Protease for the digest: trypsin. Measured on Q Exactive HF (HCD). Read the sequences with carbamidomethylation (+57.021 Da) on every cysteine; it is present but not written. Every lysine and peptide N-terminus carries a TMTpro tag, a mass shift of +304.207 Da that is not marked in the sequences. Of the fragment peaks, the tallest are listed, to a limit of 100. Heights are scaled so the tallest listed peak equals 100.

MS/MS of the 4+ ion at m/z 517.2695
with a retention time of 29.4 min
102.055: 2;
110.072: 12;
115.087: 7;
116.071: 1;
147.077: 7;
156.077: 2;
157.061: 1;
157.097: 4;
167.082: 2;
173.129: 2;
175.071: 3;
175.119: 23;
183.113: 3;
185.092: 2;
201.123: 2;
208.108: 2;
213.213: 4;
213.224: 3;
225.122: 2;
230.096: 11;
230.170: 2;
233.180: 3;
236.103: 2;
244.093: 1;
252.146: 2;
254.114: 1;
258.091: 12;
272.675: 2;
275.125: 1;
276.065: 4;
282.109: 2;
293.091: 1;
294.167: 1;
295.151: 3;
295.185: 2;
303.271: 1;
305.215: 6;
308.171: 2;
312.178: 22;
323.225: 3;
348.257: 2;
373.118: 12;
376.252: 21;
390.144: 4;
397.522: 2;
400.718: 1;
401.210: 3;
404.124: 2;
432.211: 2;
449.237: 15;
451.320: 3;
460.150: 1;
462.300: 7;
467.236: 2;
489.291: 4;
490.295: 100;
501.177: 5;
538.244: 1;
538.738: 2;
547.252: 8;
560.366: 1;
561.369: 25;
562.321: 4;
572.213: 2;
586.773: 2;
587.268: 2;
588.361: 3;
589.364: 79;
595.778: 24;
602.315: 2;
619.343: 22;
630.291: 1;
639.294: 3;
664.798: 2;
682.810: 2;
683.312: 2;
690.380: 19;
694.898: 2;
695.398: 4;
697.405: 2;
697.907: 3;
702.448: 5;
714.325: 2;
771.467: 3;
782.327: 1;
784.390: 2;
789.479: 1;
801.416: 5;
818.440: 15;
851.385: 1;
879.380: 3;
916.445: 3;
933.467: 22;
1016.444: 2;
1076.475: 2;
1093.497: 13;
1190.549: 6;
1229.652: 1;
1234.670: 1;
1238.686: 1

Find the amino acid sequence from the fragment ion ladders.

In neutral form, the 4+ precursor at m/z 517.2695 has a mass of 2065.049 Da.

y-ion ladder, read starting at the C-terminus, from H2O plus a proton (19.018):
y1 175.119: +156.101 = R
y2 312.178: +137.059 = H
y3 449.237: +137.059 = H
y4 562.321: +113.084 = L/I
y5 619.343: +57.022 = G
y6 690.380: +71.037 = A
y7 818.440: +128.060 = Q
y8 933.467: +115.027 = D
y9 1093.497: +160.030 = C(+57.02)
y10 1190.549: +97.052 = P
MH+ minus the last y ion: 875.51 = an unresolved gap

The b-ion series, read from the N-terminus, with a start of 1.007 (one proton):
b1 376.252: +375.245 = A with the terminal +304.21
b2 490.295: +114.043 = N
b3 589.364: +99.069 = V
b4 702.448: +113.084 = L/I
b5 789.479: +87.031 = S

b 789.479 plus y 1190.549 differs from the neutral mass plus two protons by 87.04 = S

Calculated mass 2065.045 Da; matched peptide ANVLSSPCDQAGLHHR. The masses do not tell L from I, so that choice is not read from the ladders.

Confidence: 0.99
Peak labels:
m/z 110.072: H immonium
m/z 147.077: int. SS-CO
m/z 157.061: int. SS-H2O
m/z 157.097: int. SP-CO
m/z 167.082: int. SP-H2O
m/z 173.129: int. LS-CO
m/z 175.071: int. SS
m/z 175.119: y1+
m/z 183.113: int. LS-H2O
m/z 185.092: int. SP
m/z 201.123: int. LS
m/z 225.122: y3++
m/z 230.096: int. PC-CO
m/z 244.093: int. DQ
m/z 258.091: int. PC
m/z 275.125: int. HH
m/z 276.065: int. CD
m/z 294.167: y2-H2O+
m/z 295.151: y2-NH3+
m/z 305.215: cleaved tag
m/z 308.171: int. GLH
m/z 312.178: y2+
m/z 348.257: a1+
m/z 373.118: int. PCD
m/z 376.252: b1+
m/z 397.522: y10+++
m/z 401.210: y7-NH3++
m/z 404.124: int. CDQ
m/z 432.211: y3-NH3+
m/z 449.237: y3+
m/z 460.150: int. SPCD
m/z 462.300: a2+
m/z 467.236: y8++
m/z 490.295: b2+
m/z 501.177: int. PCDQ
m/z 538.244: y9-H2O++
m/z 538.738: y9-NH3++
m/z 547.252: y9++
m/z 561.369: a3+
m/z 562.321: y4+
m/z 572.213: int. PCDQA
m/z 586.773: y10-H2O++
m/z 587.268: y10-NH3++
m/z 589.364: b3+
m/z 595.778: y10++
m/z 602.315: y5-NH3+
m/z 619.343: y5+
m/z 630.291: y11-H2O++
m/z 639.294: y11++
m/z 682.810: y12++
m/z 683.312: y12++ M+1
m/z 690.380: y6+
m/z 702.448: b4+
m/z 771.467: b5-H2O+
m/z 789.479: b5+
m/z 801.416: y7-NH3+
m/z 818.440: y7+
m/z 916.445: y8-NH3+
m/z 933.467: y8+
m/z 1076.475: y9-NH3+
m/z 1093.497: y9+
m/z 1190.549: y10+